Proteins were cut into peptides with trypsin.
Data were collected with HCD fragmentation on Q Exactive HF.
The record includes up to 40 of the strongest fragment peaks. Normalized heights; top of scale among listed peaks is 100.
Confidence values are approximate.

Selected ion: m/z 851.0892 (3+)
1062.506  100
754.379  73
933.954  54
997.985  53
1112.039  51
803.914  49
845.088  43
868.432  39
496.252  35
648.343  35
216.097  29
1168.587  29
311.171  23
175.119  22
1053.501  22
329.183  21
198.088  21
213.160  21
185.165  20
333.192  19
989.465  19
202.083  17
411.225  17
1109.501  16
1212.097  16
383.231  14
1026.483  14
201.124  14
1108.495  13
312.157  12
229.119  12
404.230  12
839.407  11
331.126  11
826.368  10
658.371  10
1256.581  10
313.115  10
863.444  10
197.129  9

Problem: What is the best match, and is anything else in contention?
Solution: QSLVEQMEVPDRITVTGGDTYGR
Confidence: 99%

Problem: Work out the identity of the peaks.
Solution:
y1	175.119
internal LV-CO	185.165
internal VP	197.129
b2-H2O	198.088
internal SL	201.124
internal LV	213.160
b2	216.097
internal VE	229.119
b3-H2O	311.171
b3-NH3	312.157
b3	329.183
internal TGGD	331.126
b4-NH3	411.225
y4	496.252
y12^2	648.343
y14^2	754.379
y15^2	803.914
y8	826.368
prec-H2O^3	845.088
b15^2	863.444
y16^2	868.432
y17^2	933.954
y18-NH3^2	989.465
y18^2	997.985
y10	1026.483
y19-H2O^2	1053.501
y19^2	1062.506
y20^2	1112.039
y21^2	1168.587
y22^2	1212.097
b11	1256.581